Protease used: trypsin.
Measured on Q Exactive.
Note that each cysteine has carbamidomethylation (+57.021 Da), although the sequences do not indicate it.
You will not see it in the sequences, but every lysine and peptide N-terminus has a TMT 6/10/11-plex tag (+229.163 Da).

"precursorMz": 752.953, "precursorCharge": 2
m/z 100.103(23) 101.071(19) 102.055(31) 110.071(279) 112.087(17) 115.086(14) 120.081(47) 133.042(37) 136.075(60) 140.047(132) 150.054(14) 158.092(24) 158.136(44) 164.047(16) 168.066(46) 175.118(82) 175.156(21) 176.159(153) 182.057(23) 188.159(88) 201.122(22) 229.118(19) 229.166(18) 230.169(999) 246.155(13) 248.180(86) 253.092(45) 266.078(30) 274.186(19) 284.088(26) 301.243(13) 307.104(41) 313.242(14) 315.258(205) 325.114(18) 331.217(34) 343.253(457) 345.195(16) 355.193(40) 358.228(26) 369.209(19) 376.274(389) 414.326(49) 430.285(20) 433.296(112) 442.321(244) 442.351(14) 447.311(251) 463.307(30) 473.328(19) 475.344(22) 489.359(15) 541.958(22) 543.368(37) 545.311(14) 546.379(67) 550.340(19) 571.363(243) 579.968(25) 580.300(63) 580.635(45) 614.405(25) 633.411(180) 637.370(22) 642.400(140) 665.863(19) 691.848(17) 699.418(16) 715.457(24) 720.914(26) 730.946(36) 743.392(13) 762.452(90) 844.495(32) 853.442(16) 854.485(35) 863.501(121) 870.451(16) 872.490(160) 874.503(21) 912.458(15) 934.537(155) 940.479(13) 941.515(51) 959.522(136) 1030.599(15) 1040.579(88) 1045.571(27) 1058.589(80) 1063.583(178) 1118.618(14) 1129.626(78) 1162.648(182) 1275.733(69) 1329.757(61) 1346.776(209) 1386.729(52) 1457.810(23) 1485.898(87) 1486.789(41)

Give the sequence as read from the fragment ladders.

With a charge of 2+, the precursor at m/z 752.953 amounts to 1503.891 Da as a neutral molecule.

The y ions, taken from the C-terminus, build up from water plus a proton (19.018):
y1 376.274: +357.256 = K(+229.16)
y2 447.311: +71.037 = A
y3 546.379: +99.068 = V
y4 633.411: +87.032 = S
y5 762.452: +129.041 = E
y6 863.501: +101.049 = T
y7 934.537: +71.036 = A
y8 1063.583: +129.046 = E
y9 1162.648: +99.065 = V
How far from the last y ion to MH+? 342.25 = L/I with the terminal +229.16

Start at 1.007 (a proton) and follow the b series from the N-terminus:
b1 343.253: +342.246 = L/I with the terminal +229.16
b2 442.321: +99.068 = V
b3 571.363: +129.042 = E
b4 642.400: +71.037 = A
b6 872.490: +230.090 = a gap, perhaps E + T, or M + V
b7 959.522: +87.032 = S
b8 1058.589: +99.067 = V
b9 1129.626: +71.037 = A
MH+ less water exceeds the last b ion by 357.26, corresponding to K(+229.16)

Sequence matched: LVEATESVAK (theoretical mass 1503.891 Da). The steps do not tell L from I, so the letters chosen there are not shown by the ladders.

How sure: very high, 99%
Annotation:
mz,ion
102.055,Imm-E
201.122,int. VE-CO
229.118,int. VE
230.169,cleaved tag
315.258,a1
343.253,b1
376.274,y1
414.326,a2
430.285,y2-NH3
442.321,b2
447.311,y2
543.368,a3
546.379,y3
571.363,b3
614.405,a4
633.411,y4
642.400,b4
762.452,y5
844.495,a6
854.485,b6-H2O
863.501,y6
872.490,b6
934.537,y7
941.515,b7-H2O
959.522,b7
1030.599,a8
1040.579,b8-H2O
1045.571,y8-H2O
1058.589,b8
1063.583,y8
1129.626,b9
1162.648,y9